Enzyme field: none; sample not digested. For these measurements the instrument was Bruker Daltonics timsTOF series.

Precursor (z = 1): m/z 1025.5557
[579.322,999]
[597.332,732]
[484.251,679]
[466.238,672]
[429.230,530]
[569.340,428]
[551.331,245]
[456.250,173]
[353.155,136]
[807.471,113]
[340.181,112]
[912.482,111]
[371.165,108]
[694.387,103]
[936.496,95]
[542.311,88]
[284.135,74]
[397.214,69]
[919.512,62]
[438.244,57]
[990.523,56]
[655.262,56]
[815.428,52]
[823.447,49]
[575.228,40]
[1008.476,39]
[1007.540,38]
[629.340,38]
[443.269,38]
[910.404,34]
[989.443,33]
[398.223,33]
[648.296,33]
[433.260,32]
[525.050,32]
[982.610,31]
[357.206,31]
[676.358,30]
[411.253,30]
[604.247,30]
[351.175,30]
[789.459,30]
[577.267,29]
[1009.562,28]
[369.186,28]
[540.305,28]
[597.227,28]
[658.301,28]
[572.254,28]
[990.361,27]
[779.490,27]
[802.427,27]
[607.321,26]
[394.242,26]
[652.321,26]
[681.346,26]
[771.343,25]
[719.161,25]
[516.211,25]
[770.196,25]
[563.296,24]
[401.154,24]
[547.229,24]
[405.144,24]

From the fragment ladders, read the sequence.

The uncharged mass of the precursor at m/z 1025.5557 (1+) is 1024.548 Da.

Beginning at water plus a proton (19.018), read the y ions from the C-terminus:
y ion 429.230: +410.212 = a stretch that the mass alone does not identify
y ion 542.311: +113.081 = L/I
y ion 629.340: +87.029 = S
y ion 815.428: +186.088 = W
y ion 912.482: +97.054 = P
Mass difference, last y ion to MH+: 113.07 = L/I

Beginning at a proton (1.007), read the b ions from the N-terminus:
b ion 397.214: +396.207 = a stretch that the mass alone does not identify
b ion 484.251: +87.037 = S
b ion 597.332: +113.081 = L/I
b ion 694.387: +97.055 = P
b ion 807.471: +113.084 = L/I
b ion 936.496: +129.025 = E
Spacing between the final b ion and MH+ minus water: 71.05 = A

This spectrum was matched to IPWSIPLEA, which has a computed mass of 1024.559 Da. These steps cannot tell L from I.

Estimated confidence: 99%
Assignments: 429.230 is y(4); 542.311 is y(5); 629.340 is y(6); 815.428 is y(7); 912.482 is y(8); 397.214 is b(3); 484.251 is b(4); 597.332 is b(5); 694.387 is b(6); 807.471 is b(7); 936.496 is b(8); 466.238 is b(4)-18; 579.322 is b(5)-18; 789.459 is b(7)-18; 456.250 is a(4); 569.340 is a(5); 1007.540 is precursor-18; 284.135 is PW internal; 340.181 is PLE internal; 353.155 is PWS-18 internal; 371.165 is PWS internal; 411.253 is SIPL internal; 398.223 is b(3)+i